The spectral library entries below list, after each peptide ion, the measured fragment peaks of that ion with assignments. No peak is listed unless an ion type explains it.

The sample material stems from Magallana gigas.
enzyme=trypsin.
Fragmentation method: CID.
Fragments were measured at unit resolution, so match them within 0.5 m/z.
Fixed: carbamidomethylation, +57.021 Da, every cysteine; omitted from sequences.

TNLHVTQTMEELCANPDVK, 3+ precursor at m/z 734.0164
458.31 39 y4
572.32 32 y5
573.34 16 y5 iso1
578.48 12 b10^2
643.19 68 y6 or b11^2
690.50 27 b12-H2O^2
699.52 51 b12^2
779.54 22 b13^2
803.41 49 y7
804.38 19 y7 iso1
814.84 38 b14^2
872.09 96 b15^2
916.47 12 y8
1027.69 100 b18^2
Estimated probability: 99%

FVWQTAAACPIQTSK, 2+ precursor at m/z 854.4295
574.33 10 y11^2
673.46 41 y6
674.41 19 y6 iso1
715.43 20 b6-H2O
731.55 31 y13^2
733.40 19 b6
786.42 11 b7-H2O
804.57 19 b7
805.47 12 b7 iso1
833.47 69 y7
834.35 46 y7 iso1
845.75 100 precursor-H2O^2
875.58 21 b8
876.47 13 b8 iso1
904.50 45 y8
905.43 24 y8 iso1
975.51 52 y9
976.51 26 y9 iso1
1017.49 10 b9-H2O
1035.43 23 b9
1036.44 10 b9 iso1
1046.52 25 y10
1047.56 10 y10 iso1
1147.60 17 y11
1148.61 12 y11 iso1
1373.62 10 b12
Estimated probability: 99%

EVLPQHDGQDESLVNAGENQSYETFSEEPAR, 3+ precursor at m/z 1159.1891
472.35 26 y4
668.52 26 b12^2
688.32 84 y6
835.46 55 y7
836.52 21 y7 iso1
907.84 26 y16^2
936.51 55 y8
937.45 29 y8 iso1
965.14 100 y17^2
1065.55 51 y9
1066.58 33 y9 iso1
1072.14 29 b20-H2O^2
1080.94 20 b20^2
1114.52 29 y20^2
1124.70 44 b21^2
1228.57 58 y10
1270.86 21 b23^2
1315.58 61 y11
1316.70 41 y11 iso1
1386.81 38 y25^2
1493.92 23 b27-H2O^2
1502.86 29 b27^2
1547.77 51 b14
1548.88 52 b14 iso1
1557.86 25 y13
1567.78 91 y28^2
Estimated probability: 99%

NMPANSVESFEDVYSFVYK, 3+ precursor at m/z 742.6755
310.23 11 y2
409.29 8 y3
530.38 9 b10-H2O^2
556.30 28 y4
557.40 8 y4 iso1
643.38 31 y5
644.51 13 y5 iso1
649.04 9 y10^2
661.41 20 b12^2
710.74 22 b13^2
714.35 13 b7
715.45 6 b7 iso1
792.49 29 b14^2
806.42 73 y6
807.42 30 y6 iso1
826.45 8 b8-NH3
836.02 39 b15^2
843.41 6 b8
900.50 38 b16-H2O^2
905.48 6 y7
909.47 14 b16^2
912.32 8 b9-H2O
959.08 64 b17^2
991.23 100 y17^2
1020.39 16 y8
1021.39 11 y8 iso1
1040.63 26 b18^2
1149.58 8 y9
1150.50 6 y9 iso1
1321.53 22 b12
1322.54 12 b12 iso1
Estimated probability: 99%

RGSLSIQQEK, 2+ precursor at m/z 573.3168
258.22 13 y2-H2O
276.25 7 y2
386.27 17 a4 or y3-H2O
387.29 22 y3-NH3
404.25 5 y3
414.35 9 b4
483.30 7 b5-H2O
500.43 11 b9^2
501.32 16 b5
502.39 7 b5 iso1
514.38 7 y4-H2O
515.30 13 y4-NH3
516.26 6 y4-NH3 iso1
532.27 9 y4
564.11 100 precursor-H2O^2
586.38 16 a6
614.38 37 b6
615.43 14 b6 iso1
725.49 5 b7-NH3
732.51 6 y6
742.50 63 b7
743.50 22 b7 iso1
842.48 7 a8
870.52 33 b8
871.50 15 b8 iso1
982.50 5 b9-NH3
989.53 5 y9
999.56 38 b9
1000.56 21 b9 iso1
Estimated probability: 99%